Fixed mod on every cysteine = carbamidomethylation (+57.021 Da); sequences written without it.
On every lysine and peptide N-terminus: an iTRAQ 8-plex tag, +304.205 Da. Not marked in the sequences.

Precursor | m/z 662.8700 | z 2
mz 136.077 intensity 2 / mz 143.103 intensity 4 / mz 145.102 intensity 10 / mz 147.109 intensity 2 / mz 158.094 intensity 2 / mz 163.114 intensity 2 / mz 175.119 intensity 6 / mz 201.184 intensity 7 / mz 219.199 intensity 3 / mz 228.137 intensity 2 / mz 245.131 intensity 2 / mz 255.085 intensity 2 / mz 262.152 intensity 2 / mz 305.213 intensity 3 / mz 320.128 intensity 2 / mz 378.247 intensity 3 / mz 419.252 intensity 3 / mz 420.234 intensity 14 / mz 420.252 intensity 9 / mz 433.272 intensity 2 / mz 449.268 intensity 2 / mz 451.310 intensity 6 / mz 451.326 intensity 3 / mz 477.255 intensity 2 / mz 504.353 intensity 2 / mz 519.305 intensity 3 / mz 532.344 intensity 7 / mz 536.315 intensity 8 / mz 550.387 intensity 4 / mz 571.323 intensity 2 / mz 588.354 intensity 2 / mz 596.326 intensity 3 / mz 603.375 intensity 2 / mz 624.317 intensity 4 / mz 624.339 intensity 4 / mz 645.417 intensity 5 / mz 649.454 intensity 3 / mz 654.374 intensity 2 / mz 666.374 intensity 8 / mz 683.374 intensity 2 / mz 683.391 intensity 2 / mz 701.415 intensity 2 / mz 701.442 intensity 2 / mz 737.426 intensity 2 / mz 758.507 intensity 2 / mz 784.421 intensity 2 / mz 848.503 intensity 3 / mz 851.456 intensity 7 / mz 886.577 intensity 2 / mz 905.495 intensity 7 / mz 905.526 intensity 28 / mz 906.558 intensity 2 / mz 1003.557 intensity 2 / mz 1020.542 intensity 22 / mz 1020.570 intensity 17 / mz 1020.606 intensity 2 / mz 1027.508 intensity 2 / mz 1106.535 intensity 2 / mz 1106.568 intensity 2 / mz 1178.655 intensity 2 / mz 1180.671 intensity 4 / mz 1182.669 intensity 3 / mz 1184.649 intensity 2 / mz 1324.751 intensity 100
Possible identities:
- MTSLNLVSR | 90%
Modifications: only the fixed ones | Chemical formula: C49[13C]7H101N16[15N]O17S | Theoretical neutral mass: 1323.7487 Da | Error: -17.6 ppm | Backbone bonds with an ion: 5 of 8 | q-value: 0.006 | Observed mass: 1323.725 Da
Explained peaks:
y1 175.119
y2 262.152
y5 588.354
y6 701.442
b3 624.339
b4 737.426
b5 851.456
y1-NH3 158.094
y2-NH3 245.131
y5-NH3 571.323
b2-H2O 519.305
precursor-NH3++ 654.374
intact tag 305.213

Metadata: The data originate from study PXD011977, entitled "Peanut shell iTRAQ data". The sample was obtained from Arachis hypogaea. Sample conditions: run type: fraction series; material: shell; extract: high-pH reversed-phase peptide fraction; itraq channels: mixed treatment conditions. The proteins were cleaved with trypsin. Instrument for these spectra: TripleTOF 5600.